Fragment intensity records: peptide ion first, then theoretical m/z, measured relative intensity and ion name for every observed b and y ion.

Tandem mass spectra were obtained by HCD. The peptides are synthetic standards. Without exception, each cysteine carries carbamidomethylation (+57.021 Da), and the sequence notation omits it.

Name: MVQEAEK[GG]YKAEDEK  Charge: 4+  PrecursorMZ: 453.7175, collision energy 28
147.113 / 34 [y1] | 231.116 / 26 [b2] | 276.155 / 100 [y2] |
359.175 / 20 [b3] | 360.182 / 11 [y6²⁺] | 441.714 / 42 [y7²⁺] |
442.217 / 29 [y10³⁺] | 488.217 / 27 [b4] | 520.225 / 12 [y4] |
527.918 / 18 [y12³⁺] | 560.941 / 18 [y13³⁺] | 562.783 / 57 [y8²⁺] |
591.262 / 32 [y5] | 627.304 / 62 [y9²⁺] | 662.823 / 45 [y10²⁺] |
719.357 / 16 [y6] | 727.344 / 77 [y11²⁺] | 791.373 / 30 [y12²⁺] |
882.420 / 19 [y7]

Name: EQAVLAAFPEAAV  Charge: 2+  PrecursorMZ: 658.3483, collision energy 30
118.086 / 31 [y1] | 189.123 / 43 [y2] | 258.108 / 17 [b2] |
260.160 / 11 [y3] | 329.146 / 22 [b3] | 428.214 / 15 [b4] |
486.256 / 100 [y5] | 541.298 / 14 [b5] | 612.335 / 19 [b6] |
633.324 / 30 [y6] | 683.372 / 48 [b7] | 830.441 / 64 [b8] |
1056.536 / 11 [b10]

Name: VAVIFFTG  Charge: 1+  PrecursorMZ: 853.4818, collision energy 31
171.113 / 25 [b2] | 177.087 / 9 [y2] | 270.181 / 100 [b3] |
324.155 / 9 [y3] | 383.265 / 23 [b4] | 471.224 / 3 [y4] |
530.334 / 11 [b5] | 584.308 / 1 [y5] | 677.402 / 3 [b6]

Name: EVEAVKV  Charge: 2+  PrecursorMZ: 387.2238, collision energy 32
118.086 / 9 [y1] | 229.118 / 7 [b2] | 246.181 / 100 [y2] |
345.250 / 17 [y3] | 358.161 / 2 [b3] | 416.287 / 20 [y4] |
429.198 / 1 [b4] | 545.329 / 25 [y5] | 644.398 / 2 [y6]

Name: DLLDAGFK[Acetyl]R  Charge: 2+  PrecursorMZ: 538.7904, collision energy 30
175.119 / 8 [y1] | 229.118 / 72 [b2] | 310.679 / 1 [y5²⁺] |
342.202 / 8 [b3] | 345.224 / 5 [y2] | 424.735 / 8 [y7²⁺] |
457.229 / 6 [b4] | 492.293 / 9 [y3] | 528.266 / 1 [b5] |
549.314 / 40 [y4] | 620.352 / 53 [y5] | 735.378 / 100 [y6] |
848.462 / 45 [y7]

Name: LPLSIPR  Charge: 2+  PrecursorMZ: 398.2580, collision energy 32
175.119 / 2 [y1] | 211.144 / 26 [b2] | 272.172 / 10 [y2] |
341.716 / 69 [y6²⁺] | 385.256 / 8 [y3] | 472.288 / 100 [y4] |
585.372 / 89 [y5] | 682.425 / 35 [y6]

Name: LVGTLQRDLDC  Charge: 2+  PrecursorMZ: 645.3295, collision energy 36
179.048 / 21 [y1] | 213.160 / 19 [b2] | 294.075 / 12 [y2] |
678.288 / 5 [y5] | 806.346 / 16 [y6] | 883.500 / 11 [b8] |
919.430 / 15 [y7] | 1020.478 / 6 [y8] | 1077.499 / 100 [y9] |
1111.611 / 8 [b10] | 1176.568 / 10 [y10]

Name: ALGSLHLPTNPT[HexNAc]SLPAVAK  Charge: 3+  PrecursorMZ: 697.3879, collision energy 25
185.128 / 8 [b2] | 218.150 / 8 [y2] | 442.266 / 44 [b5] |
485.308 / 37 [y5] | 502.780 / 5 [b10²⁺] | 579.325 / 30 [b6] |
598.392 / 9 [y6] | 685.424 / 24 [y7] | 692.409 / 100 [b7] |
890.509 / 11 [b9] | 1004.552 / 35 [b10]

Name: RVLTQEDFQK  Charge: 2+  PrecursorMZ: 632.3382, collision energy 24
147.113 / 32 [y1] | 275.171 / 11 [y2] | 369.261 / 7 [b3] |
422.240 / 51 [y3] | 495.256 / 7 [b8²⁺] | 537.267 / 12 [y4] |
598.367 / 12 [b5] | 727.410 / 30 [b6] | 842.437 / 100 [b7] |
989.505 / 55 [b8] | 1117.564 / 70 [b9]

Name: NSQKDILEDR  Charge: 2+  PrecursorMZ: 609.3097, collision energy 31
175.119 / 37 [y1] | 202.082 / 18 [b2] | 287.135 / 7 [b5²⁺] |
290.146 / 35 [y2] | 330.141 / 19 [b3] | 419.188 / 18 [y3] |
444.743 / 13 [y7²⁺] | 458.236 / 2 [b4] | 508.772 / 11 [y8²⁺] |
532.273 / 37 [y4] | 552.288 / 51 [y9²⁺] | 573.263 / 14 [b5] |
645.357 / 43 [y5] | 686.347 / 9 [b6] | 760.384 / 100 [y6] |
799.431 / 4 [b7] | 888.479 / 60 [y7] | 928.473 / 4 [b8] |
1016.537 / 16 [y8] | 1043.500 / 7 [b9]

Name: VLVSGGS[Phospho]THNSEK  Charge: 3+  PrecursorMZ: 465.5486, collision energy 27
147.113 / 18 [y1] | 213.160 / 100 [b2] | 276.155 / 2 [y2] |
312.228 / 6 [b3] | 358.172 / 2 [y6²⁺] | 363.187 / 8 [y3] |
477.230 / 14 [y4] | 498.693 / 27 [y9²⁺] | 542.209 / 82 [y10²⁺] |
591.743 / 55 [y11²⁺] | 614.289 / 6 [y5] | 648.285 / 10 [y12²⁺] |
715.337 / 10 [y6] | 882.335 / 3 [y7] | 996.378 / 10 [y9] |
1083.410 / 15 [y10]

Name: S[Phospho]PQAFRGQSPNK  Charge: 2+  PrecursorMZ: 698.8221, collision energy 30
147.113 / 3 [y1] | 261.156 / 1 [y2] | 358.208 / 13 [y3] |
393.117 / 2 [b3] | 445.241 / 7 [y4] | 502.767 / 3 [y9²⁺] |
566.797 / 16 [y10²⁺] | 615.323 / 100 [y11²⁺] | 630.321 / 4 [y6] |
786.422 / 3 [y7] | 933.490 / 7 [y8] | 952.404 / 3 [b8] |
1004.527 / 15 [y9] | 1039.436 / 4 [b9] | 1132.586 / 1 [y10] |
1250.531 / 1 [b11]

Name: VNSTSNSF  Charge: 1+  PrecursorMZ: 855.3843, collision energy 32
166.086 / 9 [y1] | 214.119 / 100 [b2] | 253.118 / 41 [y2] |
301.151 / 51 [b3] | 367.161 / 40 [y3] | 454.193 / 40 [y4] |
555.241 / 13 [y5] | 603.273 / 16 [b6] | 642.273 / 14 [y6] |
690.305 / 13 [b7]